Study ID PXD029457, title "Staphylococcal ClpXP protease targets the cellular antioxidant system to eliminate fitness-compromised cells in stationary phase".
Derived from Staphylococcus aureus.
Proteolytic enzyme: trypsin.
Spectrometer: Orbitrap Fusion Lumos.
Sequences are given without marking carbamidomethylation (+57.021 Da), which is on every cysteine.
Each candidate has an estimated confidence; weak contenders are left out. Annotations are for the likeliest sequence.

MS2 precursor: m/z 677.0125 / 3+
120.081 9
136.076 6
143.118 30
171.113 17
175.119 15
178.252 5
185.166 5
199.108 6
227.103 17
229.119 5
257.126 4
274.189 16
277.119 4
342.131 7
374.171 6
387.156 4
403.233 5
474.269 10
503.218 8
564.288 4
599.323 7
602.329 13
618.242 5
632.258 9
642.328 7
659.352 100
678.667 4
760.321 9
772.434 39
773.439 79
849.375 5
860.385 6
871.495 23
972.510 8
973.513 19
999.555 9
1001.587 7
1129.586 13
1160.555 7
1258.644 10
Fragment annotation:
175.119 → y1
274.189 → y2
403.233 → y3
474.269 → y4
602.329 → y5
659.352 → y6
772.434 → y7
871.495 → y8
999.555 → y9
171.113 → b2
642.328 → y6-NH3
143.118 → a2
199.108 → internal-PE-CO
227.103 → internal-PE
229.119 → internal-LD
257.126 → internal-GQA
277.119 → internal-EF
342.131 → internal-DPE
374.171 → internal-PEF
503.218 → internal-PEFE
632.258 → internal-PEFEE
760.321 → internal-PEFEEQ
120.081 → immonium F
Assignment: GLLDPEFEEQVIGQAEVR
Confidence: 99%
Close rivals: none close
Modifications: none
Chemical formula: C89H141N23O31
Error: -0.4 ppm
Intensity explained: 66%
From protein: Translation initiation factor IF-2 (infB, P65133)
Location: 602-619
Species: Staphylococcus aureus
Observed mass: 2028.016 Da
Residues whose order the peaks leave open: G1-L2, L3-E9